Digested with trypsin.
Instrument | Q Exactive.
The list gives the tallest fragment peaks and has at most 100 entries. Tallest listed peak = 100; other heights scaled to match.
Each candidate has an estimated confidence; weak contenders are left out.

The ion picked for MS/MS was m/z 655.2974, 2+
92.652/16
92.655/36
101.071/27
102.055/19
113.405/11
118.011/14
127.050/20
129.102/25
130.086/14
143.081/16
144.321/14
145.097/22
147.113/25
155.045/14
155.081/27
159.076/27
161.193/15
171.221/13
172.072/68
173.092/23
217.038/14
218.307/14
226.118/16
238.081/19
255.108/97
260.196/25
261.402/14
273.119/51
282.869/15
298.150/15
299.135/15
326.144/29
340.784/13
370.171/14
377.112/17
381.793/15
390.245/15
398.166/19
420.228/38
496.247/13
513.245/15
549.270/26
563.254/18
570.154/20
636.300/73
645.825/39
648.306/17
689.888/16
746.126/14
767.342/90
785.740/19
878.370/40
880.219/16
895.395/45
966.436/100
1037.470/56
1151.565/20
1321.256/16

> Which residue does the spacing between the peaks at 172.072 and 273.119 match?
Gap 101.047: threonine (T), residue mass 101.048.

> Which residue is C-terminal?
Lysine, written K.

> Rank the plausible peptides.
GNTAAQMSEC[Carbamidomethyl]LK
Confidence: secure, 99%
Other candidates: none found

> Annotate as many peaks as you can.
101.071 imm Q; 102.055 imm E; 129.102 y1-H2O; 130.086 y1-NH3; 143.081 internal AA; 145.097 internal TA-CO; 147.113 y1; 155.045 b2-NH3; 155.081 internal TA-H2O; 172.072 b2; 173.092 internal TA; 255.108 b3-H2O; 260.196 y2; 273.119 b3; 326.144 b4-H2O; 377.112 internal SEC[Carbamidomethyl]; 398.166 b5-NH3; 420.228 y3; 549.270 y4; 636.300 y5; 767.342 y6; 878.370 y7-NH3; 895.395 y7; 966.436 y8; 1037.470 y9